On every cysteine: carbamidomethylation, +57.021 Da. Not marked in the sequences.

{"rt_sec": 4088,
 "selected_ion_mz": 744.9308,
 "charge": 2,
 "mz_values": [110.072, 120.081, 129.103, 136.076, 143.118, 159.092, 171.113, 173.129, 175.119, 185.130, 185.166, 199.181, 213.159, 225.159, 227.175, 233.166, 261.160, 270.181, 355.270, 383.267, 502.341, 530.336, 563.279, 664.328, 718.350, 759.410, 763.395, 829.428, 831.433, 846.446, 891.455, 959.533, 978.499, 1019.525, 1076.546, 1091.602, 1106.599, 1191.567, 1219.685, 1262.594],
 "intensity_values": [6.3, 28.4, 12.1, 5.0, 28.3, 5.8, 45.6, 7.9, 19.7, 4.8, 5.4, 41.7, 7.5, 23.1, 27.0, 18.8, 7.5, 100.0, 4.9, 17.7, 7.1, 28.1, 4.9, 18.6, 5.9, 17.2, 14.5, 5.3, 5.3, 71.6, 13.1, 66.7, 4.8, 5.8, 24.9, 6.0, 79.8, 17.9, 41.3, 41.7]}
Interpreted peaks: 759.410 (y6), 846.446 (y7), 1106.599 (y9), 1219.685 (y10), 171.113 (b2), 270.181 (b3), 383.267 (b4), 530.336 (b5), 129.103 (y1-18), 143.118 (a2), 355.270 (a4), 502.341 (a5), 185.166 (internal LV-28), 213.159 (internal LV), 233.166 (internal LF-28), 261.160 (internal LF), 120.081 (Imm-F)
Best match: GLVLFLSNDNLRK
How sure: moderate, 75%
Close rivals: GLVLFISNDNLRK (very weak, 25%)
These differ only by I and L, which have the same mass.
Likely also present: ILADGGAQVTMWAR, charge 2, m/z 744.89; its peaks: 175.119 (y1), 227.175 (b2), 563.279 (y4), 664.328 (y5), 763.395 (y6), 891.455 (y7), 1191.567 (y11), 1262.594 (y12)

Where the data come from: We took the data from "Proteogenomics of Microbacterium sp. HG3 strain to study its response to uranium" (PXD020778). Sample source (organism): Microbacterium sp. Digestion: trypsin. Acquired on Q Exactive HF.